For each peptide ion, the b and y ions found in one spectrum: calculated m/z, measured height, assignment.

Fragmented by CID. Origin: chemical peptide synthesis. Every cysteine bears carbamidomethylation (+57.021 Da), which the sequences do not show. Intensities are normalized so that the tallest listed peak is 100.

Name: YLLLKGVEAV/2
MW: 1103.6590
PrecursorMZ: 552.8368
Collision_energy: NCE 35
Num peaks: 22
189.123 9 y2
277.155 46 b2
301.679 4 y6++
318.166 6 y3
344.723 3 b6++
390.239 21 b3
414.763 5 y8++
417.234 3 y4
458.779 2 b8++
471.305 3 y9++
474.256 11 y5
494.297 41 b9++
503.323 19 b4
602.351 21 y6
631.418 9 b5
688.439 1 b6
715.435 37 y7
787.508 21 b7
828.519 100 y8
916.550 32 b8
941.603 2 y9
987.587 16 b9

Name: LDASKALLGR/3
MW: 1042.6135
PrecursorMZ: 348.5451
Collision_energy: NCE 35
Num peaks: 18
173.116 2 y3++
175.119 3 y1
229.118 30 b2
229.658 3 y4++
232.140 9 y2
265.176 2 y5++
293.663 2 b6++
300.155 2 b3
329.224 2 y6++
345.224 3 y3
372.740 7 y7++
406.747 1 b8++
408.259 100 y8++
458.309 3 y4
465.772 62 y9++
529.346 2 y5
586.320 2 b6
699.404 1 b7

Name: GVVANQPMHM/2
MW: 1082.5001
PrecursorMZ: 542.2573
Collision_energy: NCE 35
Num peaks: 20
256.166 8 b3
287.117 9 y2
322.138 3 y5++
327.203 8 b4
379.160 5 y6++
414.678 5 y7++
418.158 4 y3
441.246 20 b5
464.212 21 y8++
467.732 20 b9++
513.747 9 y9++
515.211 100 y4
569.304 18 b6
643.269 11 y5
666.357 2 b7
757.312 45 y6
797.397 5 b8
828.349 49 y7
927.418 6 y8
934.456 5 b9

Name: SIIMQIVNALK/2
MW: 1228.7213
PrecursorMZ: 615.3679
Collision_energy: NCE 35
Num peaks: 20
201.123 18 b2
260.197 21 y2
272.676 4 y5++
314.207 31 b3
329.218 2 y6++
331.234 21 y3
445.248 86 b4
458.768 9 y8++
515.310 100 y9++
544.345 48 y5
571.852 15 y10++
573.307 33 b5
657.429 40 y6
686.391 28 b6
785.459 94 b7
899.502 17 b8
916.528 73 y8
970.539 22 b9
1029.613 58 y9
1083.623 77 b10

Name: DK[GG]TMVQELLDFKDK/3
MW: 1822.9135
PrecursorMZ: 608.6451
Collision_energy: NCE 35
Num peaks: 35
230.114 1 b3++
262.140 7 y2
269.155 4 y4++
295.634 6 b4++
326.669 3 y5++
345.168 1 b5++
358.172 15 b2
383.211 3 y6++
390.235 6 y3
409.197 7 b6++
439.753 13 y7++
459.220 9 b3
473.719 10 b7++
504.274 10 y8++
530.261 10 b8++
537.303 22 y4
568.303 16 y9++
586.803 28 b9++
590.260 79 b4
617.838 7 y10++
644.316 7 b10++
652.330 31 y5
683.358 31 y11++
689.329 18 b5
717.850 12 b11++
733.882 100 y12++
765.414 37 y6
781.898 7 b12++
817.387 10 b6
839.411 9 b13++
854.951 19 y13++
878.498 10 y7
946.430 12 b7
1007.541 7 y8
1059.514 4 b8

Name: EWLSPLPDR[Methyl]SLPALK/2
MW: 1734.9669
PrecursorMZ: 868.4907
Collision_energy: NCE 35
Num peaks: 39
260.197 5 y2
316.129 9 b2
331.234 4 y3
399.763 4 y7++
428.287 55 y4
429.213 11 b3
457.277 4 y8++
505.803 8 y9++
516.245 5 b4
541.371 3 y5
554.793 6 b9++
562.345 6 y10++
598.309 12 b10++
610.872 35 y11++
613.298 10 b5
628.403 9 y6
654.851 52 b11++
703.377 5 b12++
710.930 44 y13++
726.382 11 b6
738.896 19 b13++
795.438 18 b14++
798.520 38 y7
803.969 65 y14++
823.435 20 b7
913.547 12 y8
938.462 9 b8
1010.599 53 y9
1108.579 3 b9
1123.683 14 y10
1195.611 5 b10
1220.736 100 y11
1307.768 37 y12
1308.695 87 b11
1405.747 2 b12
1420.852 9 y13
1476.785 11 b13
1589.869 15 b14
1606.932 1 y14

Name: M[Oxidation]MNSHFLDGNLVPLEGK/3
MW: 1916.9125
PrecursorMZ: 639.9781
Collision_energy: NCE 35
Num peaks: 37
204.134 3 y2
272.160 3 y5++
321.695 1 y6++
333.177 3 y3
378.237 1 y7++
382.646 2 b6++
435.258 2 y8++
439.188 6 b7++
446.261 3 y4
463.769 3 y9++
480.158 1 b4
496.702 8 b8++
521.282 2 y10++
525.213 8 b9++
543.314 100 y5
577.824 2 y11++
582.234 30 b10++
617.217 6 b5
688.310 41 b12++
736.837 2 b13++
755.466 10 y7
763.404 2 y14++
764.285 2 b6
793.379 2 b14++
820.426 5 y15++
857.900 4 b15++
869.509 2 y8
877.370 5 b7
885.946 2 y16++
886.411 2 b16++
926.531 3 y9
992.396 4 b8
1041.557 3 y10
1049.418 2 b9
1163.461 4 b10
1276.545 2 b11
1375.613 3 b12

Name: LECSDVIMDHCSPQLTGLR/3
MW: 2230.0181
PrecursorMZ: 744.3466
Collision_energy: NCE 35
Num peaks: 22
243.134 3 b2
392.737 2 y7++
403.165 3 b3
446.272 1 y4
559.356 2 y5
584.798 3 y10++
605.224 1 b5
642.312 3 y11++
680.770 1 b11++
687.415 2 y6
704.292 2 b6
707.832 16 y12++
724.286 2 b12++
764.374 12 y13++
784.468 4 y7
813.908 8 y14++
817.376 2 b7
871.500 10 y8
914.938 26 y16++
994.953 100 y17++
1031.530 3 y9
1059.474 7 y18++

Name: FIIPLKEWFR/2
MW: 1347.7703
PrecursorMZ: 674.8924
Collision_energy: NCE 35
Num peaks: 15
261.160 18 b2
374.244 4 b3
383.206 2 y5++
439.748 2 y6++
471.297 1 b4
488.274 63 y7++
508.267 7 y3
544.816 50 y8++
601.358 1 y9++
637.309 10 y4
765.404 10 y5
841.518 3 b7
878.488 5 y6
975.541 100 y7
1088.625 9 y8

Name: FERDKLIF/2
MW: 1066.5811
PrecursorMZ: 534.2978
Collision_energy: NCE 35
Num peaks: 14
166.086 1 y1
277.118 1 b2
279.170 6 y2
395.216 11 b6++
396.242 4 y6++
433.219 1 b3
451.758 100 b7++
460.764 7 y7++
520.349 2 y4
548.246 3 b4
676.341 11 b5
789.425 17 b6
791.477 1 y6
902.509 4 b7

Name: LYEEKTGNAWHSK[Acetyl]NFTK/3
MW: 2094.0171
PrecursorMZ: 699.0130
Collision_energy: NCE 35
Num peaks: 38
248.160 3 y2
277.155 14 b2
382.695 1 b6++
383.708 1 y6++
395.229 3 y3
406.197 7 b3
411.206 2 b7++
452.238 23 y7++
509.272 5 y4
535.240 9 b4
545.277 9 y8++
580.796 4 y9++
596.785 3 b10++
637.817 5 y10++
663.335 10 b5
665.315 16 b11++
666.328 39 y11++
679.377 12 y5
708.831 3 b12++
716.852 48 y12++
764.383 8 b6
766.409 38 y6
780.900 50 y13++
793.884 4 b13++
821.404 1 b7
845.421 52 y14++
850.905 10 b14++
903.468 31 y7
909.942 100 y15++
924.439 10 b15++
935.447 4 b8
974.963 13 b16++
991.474 19 y16++
1006.484 9 b9
1089.548 6 y8
1160.585 3 y9
1192.563 8 b10
1331.649 2 y11

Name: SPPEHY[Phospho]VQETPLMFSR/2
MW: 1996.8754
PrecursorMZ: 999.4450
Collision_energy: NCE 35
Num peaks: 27
409.219 5 y3
540.260 5 y4
548.246 3 b5
653.344 2 y5
750.397 39 y6
791.276 8 b6
794.355 14 y12++
795.339 4 b13++
851.444 26 y7
858.876 5 y13++
868.873 3 b14++
890.344 9 b7
907.403 100 y14++
955.929 10 y15++
980.487 9 y8
1018.403 4 b8
1108.546 13 y9
1147.446 15 b9
1207.614 13 y10
1248.493 9 b10
1450.644 9 y11
1458.630 3 b12
1587.703 4 y12
1589.671 3 b13
1716.745 3 y13
1736.739 2 b14
1813.798 5 y14

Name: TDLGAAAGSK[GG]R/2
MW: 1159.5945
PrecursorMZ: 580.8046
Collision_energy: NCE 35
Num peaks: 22
175.119 2 y1
217.082 4 b2
330.166 5 b3
352.196 1 y6++
387.187 6 b4
416.225 6 y8++
417.257 11 y2
458.225 24 b5
472.767 68 y9++
504.289 19 y3
529.262 26 b6
530.281 9 y10++
561.310 100 y4
600.299 25 b7
632.347 76 y5
657.320 5 b8
703.385 68 y6
744.352 2 b9
774.422 14 y7
831.443 35 y8
944.527 4 y9
986.490 6 b10

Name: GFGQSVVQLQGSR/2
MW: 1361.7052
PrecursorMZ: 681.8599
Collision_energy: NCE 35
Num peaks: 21
205.097 2 b2
262.151 5 y2
319.172 29 y3
390.177 8 b4
447.231 31 y4
477.209 5 b5
560.315 34 y5
576.278 19 b6
579.815 19 y11++
653.349 3 y12++
675.346 3 b7
688.374 32 y6
787.442 100 y7
803.405 14 b8
886.510 23 y8
916.489 16 b9
973.543 36 y9
1044.547 29 b10
1101.569 4 b11
1158.623 3 y11
1188.601 4 b12